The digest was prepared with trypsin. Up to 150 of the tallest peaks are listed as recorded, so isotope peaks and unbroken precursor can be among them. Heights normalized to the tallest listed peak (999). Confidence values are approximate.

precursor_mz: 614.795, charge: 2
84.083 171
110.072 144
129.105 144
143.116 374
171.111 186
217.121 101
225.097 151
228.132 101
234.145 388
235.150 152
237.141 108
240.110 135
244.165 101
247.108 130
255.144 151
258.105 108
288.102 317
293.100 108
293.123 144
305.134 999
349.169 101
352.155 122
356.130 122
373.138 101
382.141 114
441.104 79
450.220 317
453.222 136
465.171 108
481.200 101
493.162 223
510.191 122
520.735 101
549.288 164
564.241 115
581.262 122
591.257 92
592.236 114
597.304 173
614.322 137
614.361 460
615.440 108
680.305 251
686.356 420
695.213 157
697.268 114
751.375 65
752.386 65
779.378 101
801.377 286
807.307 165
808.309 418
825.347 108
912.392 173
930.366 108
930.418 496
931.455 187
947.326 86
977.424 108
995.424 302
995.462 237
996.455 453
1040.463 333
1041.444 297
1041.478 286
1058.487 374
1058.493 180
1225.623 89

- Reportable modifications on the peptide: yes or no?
  No, none to report.

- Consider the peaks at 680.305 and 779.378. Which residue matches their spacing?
  The interval measures 99.073 and matches valine (V), residue mass 99.068.

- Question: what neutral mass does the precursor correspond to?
  The neutral mass is 1227.575 Da, from (m/z − 1.00728) × 2.

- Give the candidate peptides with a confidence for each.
  AVQEDHVTDSK
ID confidence: 99%

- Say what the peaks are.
  y2 = 234.15 | y3 = 349.17 | y4 = 450.22 | y5 = 549.29 | y6 = 686.36 | y7 = 801.38 | y8 = 930.42 | y9 = 1058.49 | b2 = 171.11 | b6 = 680.31 | b7 = 779.38 | b9 = 995.46 | y2-NH3 = 217.12 | y8-H2O = 912.39 | y9-H2O = 1040.46 | y9-NH3 = 1041.44 | y9-H2O²⁺ = 520.74 | b9-H2O = 977.42 | a2 = 143.12 | a7 = 751.38 | int. QED = 373.14 | immonium H = 110.07 | y2 isotope = 235.15

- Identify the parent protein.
  Methyl-accepting chemotaxis protein (HPKE_07640, A0A7G1HMQ7, Helicobacter pylori), residues 381 to 391 (shared; other genes: 4).